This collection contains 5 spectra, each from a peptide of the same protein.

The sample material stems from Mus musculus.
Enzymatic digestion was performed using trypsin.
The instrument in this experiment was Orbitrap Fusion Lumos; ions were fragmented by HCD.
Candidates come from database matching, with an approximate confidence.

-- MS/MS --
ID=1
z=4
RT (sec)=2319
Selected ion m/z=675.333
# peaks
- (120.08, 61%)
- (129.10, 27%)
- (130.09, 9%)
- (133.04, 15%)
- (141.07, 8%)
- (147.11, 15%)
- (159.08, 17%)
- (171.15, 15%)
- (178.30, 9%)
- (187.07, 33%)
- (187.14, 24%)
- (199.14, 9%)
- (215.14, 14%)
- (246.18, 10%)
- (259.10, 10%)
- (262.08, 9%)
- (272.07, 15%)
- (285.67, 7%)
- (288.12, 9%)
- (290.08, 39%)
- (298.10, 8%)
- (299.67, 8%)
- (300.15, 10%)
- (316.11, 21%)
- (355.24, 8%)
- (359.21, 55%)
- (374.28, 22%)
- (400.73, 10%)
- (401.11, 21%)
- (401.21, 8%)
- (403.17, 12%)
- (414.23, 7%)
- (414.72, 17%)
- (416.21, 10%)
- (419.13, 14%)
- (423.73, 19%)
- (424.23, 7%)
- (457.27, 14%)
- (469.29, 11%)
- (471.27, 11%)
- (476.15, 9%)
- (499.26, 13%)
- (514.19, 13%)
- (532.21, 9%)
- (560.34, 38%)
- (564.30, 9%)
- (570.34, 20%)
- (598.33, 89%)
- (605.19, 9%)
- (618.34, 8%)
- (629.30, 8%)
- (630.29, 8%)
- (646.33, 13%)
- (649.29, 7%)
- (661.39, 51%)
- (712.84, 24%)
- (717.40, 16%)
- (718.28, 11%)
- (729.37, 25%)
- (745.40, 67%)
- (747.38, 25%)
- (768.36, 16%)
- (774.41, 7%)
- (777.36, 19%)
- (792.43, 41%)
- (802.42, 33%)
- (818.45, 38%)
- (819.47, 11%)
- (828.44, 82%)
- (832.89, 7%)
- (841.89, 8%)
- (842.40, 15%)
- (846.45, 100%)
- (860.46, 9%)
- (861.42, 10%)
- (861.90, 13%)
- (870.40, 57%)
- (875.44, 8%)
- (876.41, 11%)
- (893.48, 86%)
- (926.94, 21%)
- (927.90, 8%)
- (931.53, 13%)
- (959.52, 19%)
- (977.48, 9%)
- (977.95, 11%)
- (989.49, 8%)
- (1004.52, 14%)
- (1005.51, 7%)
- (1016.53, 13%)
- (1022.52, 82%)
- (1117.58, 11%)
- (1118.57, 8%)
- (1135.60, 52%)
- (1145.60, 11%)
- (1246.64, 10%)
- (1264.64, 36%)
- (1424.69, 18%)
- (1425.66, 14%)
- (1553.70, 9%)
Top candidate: VVRNEFTLGEEC(cam)ELETMTGEKVK
Chance of being right: 99%
Close rivals: -
Peak annotations:
m/z 147.11: y1
m/z 246.18: y2
m/z 374.28: y3
m/z 560.34: y5
m/z 661.39: y6
m/z 792.43: y7
m/z 893.48: y8
m/z 1022.52: y9
m/z 1135.60: y10
m/z 1264.64: y11
m/z 1424.69: y12
m/z 712.84: y12++
m/z 1553.70: y13
m/z 777.36: y13++
m/z 841.89: y14++
m/z 870.40: y15++
m/z 926.94: y16++
m/z 199.14: b2
m/z 355.24: b3
m/z 469.29: b4
m/z 598.33: b5
m/z 299.67: b5++
m/z 745.40: b6
m/z 846.45: b7
m/z 423.73: b7++
m/z 959.52: b8
m/z 1145.60: b10
m/z 129.10: y1-H2O
m/z 130.09: y1-NH3
m/z 774.41: y7-H2O
m/z 1004.52: y9-H2O
m/z 1117.58: y10-H2O
m/z 1118.57: y10-NH3
m/z 1246.64: y11-H2O
m/z 768.36: y13-H2O++
m/z 832.89: y14-H2O++
m/z 828.44: b7-H2O
m/z 414.72: b7-H2O++
m/z 471.27: b8-H2O++
m/z 564.30: b10-H2O++
m/z 629.30: b11-NH3++
m/z 171.15: a2
m/z 717.40: a6
m/z 818.45: a7
m/z 931.53: a8
m/z 141.07: internal-TG-H2O
m/z 159.08: internal-TG
m/z 187.07: internal-GE
m/z 187.14: internal-TL-CO
m/z 215.14: internal-TL
m/z 262.08: internal-EC(cam)-CO
m/z 272.07: internal-EC(cam)-H2O
m/z 288.12: internal-TGE
m/z 290.08: internal-EC(cam)
m/z 298.10: internal-GEE-H2O
m/z 300.15: internal-LGE
m/z 316.11: internal-GEE
m/z 403.17: internal-C(cam)EL
m/z 414.23: internal-GEKV
m/z 416.21: internal-TGEK
m/z 499.26: internal-VRNE
m/z 120.08: Imm-F
m/z 133.04: Imm-C(cam)

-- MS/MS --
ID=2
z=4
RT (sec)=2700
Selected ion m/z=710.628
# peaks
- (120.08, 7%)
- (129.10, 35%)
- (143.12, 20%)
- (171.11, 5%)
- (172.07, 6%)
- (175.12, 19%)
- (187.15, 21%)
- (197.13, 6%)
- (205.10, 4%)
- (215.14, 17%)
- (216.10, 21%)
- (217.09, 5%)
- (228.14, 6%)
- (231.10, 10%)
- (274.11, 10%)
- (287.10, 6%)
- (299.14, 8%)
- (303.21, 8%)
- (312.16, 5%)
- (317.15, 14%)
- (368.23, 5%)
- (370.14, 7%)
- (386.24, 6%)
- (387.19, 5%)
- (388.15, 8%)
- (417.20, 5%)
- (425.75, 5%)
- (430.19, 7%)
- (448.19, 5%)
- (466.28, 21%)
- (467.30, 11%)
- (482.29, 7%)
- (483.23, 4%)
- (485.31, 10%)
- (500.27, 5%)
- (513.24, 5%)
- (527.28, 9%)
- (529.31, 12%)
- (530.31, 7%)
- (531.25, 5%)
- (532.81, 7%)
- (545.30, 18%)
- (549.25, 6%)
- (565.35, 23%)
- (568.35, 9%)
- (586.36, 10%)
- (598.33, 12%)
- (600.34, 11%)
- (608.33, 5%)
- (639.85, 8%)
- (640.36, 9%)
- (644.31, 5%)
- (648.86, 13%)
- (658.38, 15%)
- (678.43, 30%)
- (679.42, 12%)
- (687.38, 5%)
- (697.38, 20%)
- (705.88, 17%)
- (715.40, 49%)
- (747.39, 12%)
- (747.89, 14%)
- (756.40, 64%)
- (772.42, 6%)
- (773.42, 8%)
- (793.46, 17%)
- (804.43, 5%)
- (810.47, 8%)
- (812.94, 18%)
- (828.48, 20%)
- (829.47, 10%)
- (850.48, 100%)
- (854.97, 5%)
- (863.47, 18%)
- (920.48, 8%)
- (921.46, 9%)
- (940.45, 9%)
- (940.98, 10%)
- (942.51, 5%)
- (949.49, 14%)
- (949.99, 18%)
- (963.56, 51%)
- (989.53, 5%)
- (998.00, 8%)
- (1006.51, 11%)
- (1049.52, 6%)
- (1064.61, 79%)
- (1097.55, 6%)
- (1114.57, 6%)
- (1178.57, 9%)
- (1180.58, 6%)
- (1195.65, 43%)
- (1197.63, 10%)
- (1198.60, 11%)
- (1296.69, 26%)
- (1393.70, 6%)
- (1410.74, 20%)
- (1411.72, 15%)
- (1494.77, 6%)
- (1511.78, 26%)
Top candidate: GIKSVTELNGDTITNTMTLGDIVYKR
Chance of being right: 99%
Close rivals: -
Peak annotations:
m/z 175.12: y1
m/z 303.21: y2
m/z 466.28: y3
m/z 565.35: y4
m/z 678.43: y5
m/z 793.46: y6
m/z 850.48: y7
m/z 425.75: y7++
m/z 963.56: y8
m/z 482.29: y8++
m/z 1064.61: y9
m/z 532.81: y9++
m/z 1195.65: y10
m/z 598.33: y10++
m/z 1296.69: y11
m/z 648.86: y11++
m/z 1410.74: y12
m/z 705.88: y12++
m/z 1511.78: y13
m/z 756.40: y13++
m/z 812.94: y14++
m/z 863.47: y15++
m/z 949.49: y17++
m/z 1006.51: y18++
m/z 171.11: b2
m/z 386.24: b4
m/z 485.31: b5
m/z 586.36: b6
m/z 715.40: b7
m/z 828.48: b8
m/z 942.51: b9
m/z 500.27: b10++
m/z 1114.57: b11
m/z 608.33: b12++
m/z 772.42: b15++
m/z 639.85: y11-H2O++
m/z 1393.70: y12-NH3
m/z 1494.77: y13-NH3
m/z 747.39: y13-H2O++
m/z 747.89: y13-NH3++
m/z 804.43: y14-NH3++
m/z 940.98: y17-NH3++
m/z 998.00: y18-NH3++
m/z 368.23: b4-H2O
m/z 467.30: b5-H2O
m/z 568.35: b6-H2O
m/z 697.38: b7-H2O
m/z 810.47: b8-H2O
m/z 1097.55: b11-NH3
m/z 1197.63: b12-H2O
m/z 1198.60: b12-NH3
m/z 1411.72: b14-H2O
m/z 143.12: a2
m/z 172.07: internal-NG
m/z 187.15: internal-TI-CO
m/z 197.13: internal-TI-H2O
m/z 215.14: internal-TI
m/z 216.10: internal-TN
m/z 228.14: internal-LN
m/z 231.10: internal-TE
m/z 274.11: internal-GDT
m/z 287.10: internal-NGD
m/z 299.14: internal-TNT-H2O
m/z 317.15: internal-TNT
m/z 387.19: internal-GDTI
m/z 388.15: internal-NGDT
m/z 448.19: internal-TNTM
m/z 640.36: y11-H2O++ isotope
m/z 949.99: y17++ isotope

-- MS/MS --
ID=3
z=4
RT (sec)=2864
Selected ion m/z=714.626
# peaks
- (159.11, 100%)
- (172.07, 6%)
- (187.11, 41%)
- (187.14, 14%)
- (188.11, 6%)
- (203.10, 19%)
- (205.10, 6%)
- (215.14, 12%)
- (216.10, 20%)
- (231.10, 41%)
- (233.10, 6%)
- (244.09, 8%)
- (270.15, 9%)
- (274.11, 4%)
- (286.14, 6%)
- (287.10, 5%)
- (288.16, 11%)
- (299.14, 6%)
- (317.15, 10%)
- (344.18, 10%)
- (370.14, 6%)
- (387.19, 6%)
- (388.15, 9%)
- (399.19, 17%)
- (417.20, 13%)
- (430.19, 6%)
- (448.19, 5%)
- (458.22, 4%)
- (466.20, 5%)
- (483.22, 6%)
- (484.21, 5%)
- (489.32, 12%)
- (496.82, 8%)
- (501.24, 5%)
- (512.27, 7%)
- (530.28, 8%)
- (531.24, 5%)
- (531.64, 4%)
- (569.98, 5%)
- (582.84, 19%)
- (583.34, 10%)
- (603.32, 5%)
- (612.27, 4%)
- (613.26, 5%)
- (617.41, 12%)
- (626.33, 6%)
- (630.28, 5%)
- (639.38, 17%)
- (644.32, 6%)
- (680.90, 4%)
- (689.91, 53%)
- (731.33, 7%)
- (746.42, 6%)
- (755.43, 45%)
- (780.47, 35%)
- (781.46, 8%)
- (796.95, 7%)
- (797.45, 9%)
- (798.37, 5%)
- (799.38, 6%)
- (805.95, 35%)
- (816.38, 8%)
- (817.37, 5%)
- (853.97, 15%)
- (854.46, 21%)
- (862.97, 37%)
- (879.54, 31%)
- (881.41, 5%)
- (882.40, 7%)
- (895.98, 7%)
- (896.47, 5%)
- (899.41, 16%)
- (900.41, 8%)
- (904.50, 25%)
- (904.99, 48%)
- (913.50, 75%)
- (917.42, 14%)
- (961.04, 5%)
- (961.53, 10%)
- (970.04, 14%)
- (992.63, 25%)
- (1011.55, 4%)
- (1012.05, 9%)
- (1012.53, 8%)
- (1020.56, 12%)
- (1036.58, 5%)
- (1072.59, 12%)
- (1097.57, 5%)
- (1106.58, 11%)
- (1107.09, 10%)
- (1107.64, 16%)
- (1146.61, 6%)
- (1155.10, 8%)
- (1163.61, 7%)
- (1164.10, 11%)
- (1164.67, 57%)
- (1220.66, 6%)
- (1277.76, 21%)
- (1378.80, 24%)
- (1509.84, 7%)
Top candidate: SVTELNGDTITNTMTLGDIVYKRVSK
Chance of being right: 99%
Close rivals: -
Peak annotations:
m/z 489.32: y4
m/z 617.41: y5
m/z 780.47: y6
m/z 879.54: y7
m/z 992.63: y8
m/z 496.82: y8++
m/z 1107.64: y9
m/z 1164.67: y10
m/z 582.84: y10++
m/z 1277.76: y11
m/z 639.38: y11++
m/z 1378.80: y12
m/z 689.91: y12++
m/z 1509.84: y13
m/z 755.43: y13++
m/z 805.95: y14++
m/z 862.97: y15++
m/z 913.50: y16++
m/z 970.04: y17++
m/z 1020.56: y18++
m/z 1106.58: y20++
m/z 1163.61: y21++
m/z 187.11: b2
m/z 288.16: b3
m/z 417.20: b4
m/z 530.28: b5
m/z 644.32: b6
m/z 816.38: b8
m/z 917.42: b9
m/z 680.90: y12-H2O++
m/z 746.42: y13-H2O++
m/z 796.95: y14-H2O++
m/z 797.45: y14-NH3++
m/z 853.97: y15-H2O++
m/z 854.46: y15-NH3++
m/z 904.50: y16-H2O++
m/z 904.99: y16-NH3++
m/z 961.04: y17-H2O++
m/z 961.53: y17-NH3++
m/z 1011.55: y18-H2O++
m/z 1012.05: y18-NH3++
m/z 1097.57: y20-H2O++
m/z 1155.10: y21-NH3++
m/z 270.15: b3-H2O
m/z 399.19: b4-H2O
m/z 512.27: b5-H2O
m/z 798.37: b8-H2O
m/z 899.41: b9-H2O
m/z 900.41: b9-NH3
m/z 159.11: a2
m/z 172.07: internal-NG
m/z 187.14: internal-TI-CO
m/z 188.11: internal-TN-CO
m/z 203.10: internal-TE-CO
m/z 205.10: internal-TM-CO
m/z 215.14: internal-TI
m/z 216.10: internal-TN
m/z 231.10: internal-TE
m/z 233.10: internal-TM
m/z 274.11: internal-GDT
m/z 286.14: internal-LGD
m/z 287.10: internal-NGD
m/z 299.14: internal-TNT-H2O
m/z 317.15: internal-TNT
m/z 344.18: internal-TEL
m/z 387.19: internal-GDTI
m/z 388.15: internal-NGDT
m/z 448.19: internal-TNTM
m/z 458.22: internal-TELN
m/z 1164.10: y21++ isotope

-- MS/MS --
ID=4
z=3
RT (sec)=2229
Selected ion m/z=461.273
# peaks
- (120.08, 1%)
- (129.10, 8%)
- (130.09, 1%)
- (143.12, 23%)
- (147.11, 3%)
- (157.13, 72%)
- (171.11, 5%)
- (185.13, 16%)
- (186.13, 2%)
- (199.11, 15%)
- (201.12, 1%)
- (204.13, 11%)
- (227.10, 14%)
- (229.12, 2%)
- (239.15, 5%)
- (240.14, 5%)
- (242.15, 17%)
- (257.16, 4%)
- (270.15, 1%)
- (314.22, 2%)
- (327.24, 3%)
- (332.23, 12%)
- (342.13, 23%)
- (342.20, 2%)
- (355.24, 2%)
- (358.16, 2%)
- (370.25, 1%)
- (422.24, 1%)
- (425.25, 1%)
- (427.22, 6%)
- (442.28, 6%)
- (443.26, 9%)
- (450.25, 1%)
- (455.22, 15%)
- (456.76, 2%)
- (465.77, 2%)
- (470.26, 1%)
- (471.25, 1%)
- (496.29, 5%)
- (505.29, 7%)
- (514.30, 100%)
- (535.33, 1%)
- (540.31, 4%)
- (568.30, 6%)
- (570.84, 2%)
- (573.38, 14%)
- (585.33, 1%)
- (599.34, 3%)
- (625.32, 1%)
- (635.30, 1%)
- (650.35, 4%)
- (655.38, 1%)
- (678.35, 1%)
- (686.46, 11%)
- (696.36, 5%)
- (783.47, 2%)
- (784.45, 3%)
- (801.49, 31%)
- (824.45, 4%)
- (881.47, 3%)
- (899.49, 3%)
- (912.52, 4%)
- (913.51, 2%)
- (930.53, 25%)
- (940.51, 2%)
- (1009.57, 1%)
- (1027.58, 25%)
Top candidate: AIGLPEDLIQKGK
Chance of being right: 99%
Close rivals: -
Peak annotations:
m/z 147.11: y1
m/z 204.13: y2
m/z 332.23: y3
m/z 573.38: y5
m/z 686.46: y6
m/z 801.49: y7
m/z 930.53: y8
m/z 465.77: y8++
m/z 1027.58: y9
m/z 514.30: y9++
m/z 570.84: y10++
m/z 599.34: y11++
m/z 185.13: b2
m/z 242.15: b3
m/z 355.24: b4
m/z 696.36: b7
m/z 129.10: y1-H2O
m/z 130.09: y1-NH3
m/z 186.13: y2-H2O
m/z 442.28: y4-H2O
m/z 443.26: y4-NH3
m/z 783.47: y7-H2O
m/z 784.45: y7-NH3
m/z 912.52: y8-H2O
m/z 913.51: y8-NH3
m/z 456.76: y8-H2O++
m/z 1009.57: y9-H2O
m/z 505.29: y9-H2O++
m/z 678.35: b7-H2O
m/z 157.13: a2
m/z 327.24: a4
m/z 143.12: internal-IG-CO
m/z 171.11: internal-IG
m/z 199.11: internal-PE-CO
m/z 201.12: internal-DL-CO
m/z 227.10: internal-PE
m/z 229.12: internal-DL
m/z 257.16: internal-QK
m/z 342.13: internal-PED
m/z 342.20: internal-DLI
m/z 358.16: internal-EDL
m/z 370.25: internal-IQK
m/z 455.22: internal-LPED
m/z 470.26: internal-DLIQ
m/z 568.30: internal-PEDLI

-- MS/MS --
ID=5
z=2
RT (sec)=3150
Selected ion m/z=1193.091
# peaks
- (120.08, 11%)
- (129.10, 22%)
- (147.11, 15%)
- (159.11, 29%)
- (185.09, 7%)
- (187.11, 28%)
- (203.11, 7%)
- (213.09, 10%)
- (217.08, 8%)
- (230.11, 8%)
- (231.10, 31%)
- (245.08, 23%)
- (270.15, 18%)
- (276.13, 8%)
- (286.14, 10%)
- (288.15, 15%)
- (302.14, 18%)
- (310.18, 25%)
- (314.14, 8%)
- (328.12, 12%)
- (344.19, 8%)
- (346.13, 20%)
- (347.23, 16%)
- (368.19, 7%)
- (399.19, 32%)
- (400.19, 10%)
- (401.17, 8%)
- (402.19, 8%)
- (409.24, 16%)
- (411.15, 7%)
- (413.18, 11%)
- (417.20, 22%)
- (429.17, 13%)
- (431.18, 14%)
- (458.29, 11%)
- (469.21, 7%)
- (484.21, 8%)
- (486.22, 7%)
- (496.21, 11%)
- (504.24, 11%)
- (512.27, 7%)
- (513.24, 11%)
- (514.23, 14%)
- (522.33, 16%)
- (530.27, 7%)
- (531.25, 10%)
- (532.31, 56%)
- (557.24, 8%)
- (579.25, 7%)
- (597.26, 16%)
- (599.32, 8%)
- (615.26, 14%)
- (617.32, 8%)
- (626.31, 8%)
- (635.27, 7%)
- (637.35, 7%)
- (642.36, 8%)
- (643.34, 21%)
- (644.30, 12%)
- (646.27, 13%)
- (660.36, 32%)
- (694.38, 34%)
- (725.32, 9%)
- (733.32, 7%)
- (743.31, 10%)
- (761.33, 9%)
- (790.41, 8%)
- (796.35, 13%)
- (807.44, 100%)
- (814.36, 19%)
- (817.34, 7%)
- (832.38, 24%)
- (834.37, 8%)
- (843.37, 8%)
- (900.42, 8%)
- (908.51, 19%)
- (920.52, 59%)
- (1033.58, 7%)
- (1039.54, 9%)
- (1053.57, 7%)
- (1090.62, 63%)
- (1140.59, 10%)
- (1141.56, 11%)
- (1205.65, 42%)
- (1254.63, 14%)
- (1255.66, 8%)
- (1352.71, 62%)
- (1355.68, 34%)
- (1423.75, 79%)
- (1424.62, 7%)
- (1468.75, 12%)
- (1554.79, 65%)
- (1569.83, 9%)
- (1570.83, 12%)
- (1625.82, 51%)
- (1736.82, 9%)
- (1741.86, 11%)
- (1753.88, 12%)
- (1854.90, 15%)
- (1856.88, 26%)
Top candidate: SVTELNGDTITNTMTLGDIVYK
Chance of being right: 99%
Close rivals: -
Peak annotations:
m/z 147.11: y1
m/z 310.18: y2
m/z 409.24: y3
m/z 522.33: y4
m/z 637.35: y5
m/z 694.38: y6
m/z 908.51: y8
m/z 1039.54: y9
m/z 1140.59: y10
m/z 1254.63: y11
m/z 1355.68: y12
m/z 1468.75: y13
m/z 1569.83: y14
m/z 1741.86: y16
m/z 187.11: b2
m/z 288.15: b3
m/z 417.20: b4
m/z 129.10: y1-H2O
m/z 270.15: b3-H2O
m/z 399.19: b4-H2O
m/z 512.27: b5-H2O
m/z 626.31: b6-H2O
m/z 159.11: a2
m/z 286.14: internal-LGD
m/z 1570.83: y14 isotope
Apparently also in the isolation window: SVDETTQAMAFDGIIFQGQSLK [z=2] - b3 302.14, y3 347.23, y5 532.31, y6 660.36, b7 761.33, y8 920.52, y10 1090.62, y11 1205.65, y12 1352.71, y13 1423.75, y14 1554.79, y16 1753.88

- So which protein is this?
  Fatty acid-binding protein, liver (Fabp1, P12710).

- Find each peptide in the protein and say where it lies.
  AIGLPEDLIQKGK (21-33), VVRNEFTLGEECELETMTGEKVK (58-80), GIKSVTELNGDTITNTMTLGDIVYKR (97-122), SVTELNGDTITNTMTLGDIVYK (100-121), SVTELNGDTITNTMTLGDIVYKRVSK (100-125).

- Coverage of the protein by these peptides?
  Out of 127 residues, 65; that is 51%.